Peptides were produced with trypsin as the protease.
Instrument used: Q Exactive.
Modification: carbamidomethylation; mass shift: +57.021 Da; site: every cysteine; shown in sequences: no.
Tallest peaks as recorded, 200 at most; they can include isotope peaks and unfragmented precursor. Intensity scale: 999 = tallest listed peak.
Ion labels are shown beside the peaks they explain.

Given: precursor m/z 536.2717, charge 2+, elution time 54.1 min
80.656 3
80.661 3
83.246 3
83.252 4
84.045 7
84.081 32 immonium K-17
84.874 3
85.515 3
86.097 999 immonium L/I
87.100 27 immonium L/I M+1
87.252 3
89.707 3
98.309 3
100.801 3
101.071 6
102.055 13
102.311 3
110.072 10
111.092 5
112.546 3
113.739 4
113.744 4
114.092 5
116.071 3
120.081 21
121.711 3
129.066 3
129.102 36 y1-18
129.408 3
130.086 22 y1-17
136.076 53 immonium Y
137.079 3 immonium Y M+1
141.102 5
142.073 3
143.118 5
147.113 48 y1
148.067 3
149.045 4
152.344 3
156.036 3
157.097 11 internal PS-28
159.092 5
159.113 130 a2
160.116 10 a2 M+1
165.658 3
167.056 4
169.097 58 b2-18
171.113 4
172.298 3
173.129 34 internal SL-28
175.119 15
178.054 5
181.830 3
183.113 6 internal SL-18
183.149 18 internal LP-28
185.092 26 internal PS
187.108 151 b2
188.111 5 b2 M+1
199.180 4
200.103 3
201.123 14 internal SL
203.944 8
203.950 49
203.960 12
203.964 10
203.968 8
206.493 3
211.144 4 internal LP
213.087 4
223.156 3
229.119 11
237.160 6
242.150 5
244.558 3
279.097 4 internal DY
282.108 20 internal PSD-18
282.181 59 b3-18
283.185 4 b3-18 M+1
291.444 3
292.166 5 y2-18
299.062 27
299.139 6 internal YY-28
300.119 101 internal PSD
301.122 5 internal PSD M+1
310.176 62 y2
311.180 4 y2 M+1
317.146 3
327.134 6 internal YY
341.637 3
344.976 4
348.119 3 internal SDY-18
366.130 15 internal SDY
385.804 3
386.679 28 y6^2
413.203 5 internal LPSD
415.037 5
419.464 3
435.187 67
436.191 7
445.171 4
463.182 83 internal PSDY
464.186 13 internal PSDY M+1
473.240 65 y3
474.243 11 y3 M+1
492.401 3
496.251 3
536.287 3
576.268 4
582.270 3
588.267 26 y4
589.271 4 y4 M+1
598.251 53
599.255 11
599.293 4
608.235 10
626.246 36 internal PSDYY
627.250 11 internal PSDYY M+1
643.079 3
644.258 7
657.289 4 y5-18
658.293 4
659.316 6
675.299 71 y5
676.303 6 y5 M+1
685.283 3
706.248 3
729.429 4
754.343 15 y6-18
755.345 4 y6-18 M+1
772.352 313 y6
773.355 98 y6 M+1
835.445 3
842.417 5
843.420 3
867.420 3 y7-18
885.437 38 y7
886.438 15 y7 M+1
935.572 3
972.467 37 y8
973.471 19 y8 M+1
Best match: VSLPSDYYK
Confidence in the match: 99%
Formula: C50H74N10O16 | Precursor mass error: +0.4 ppm | Backbone bonds with an ion: 8 of 8 | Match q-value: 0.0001 | Measured neutral mass: 1070.529 Da | Order not shown by the fragments: none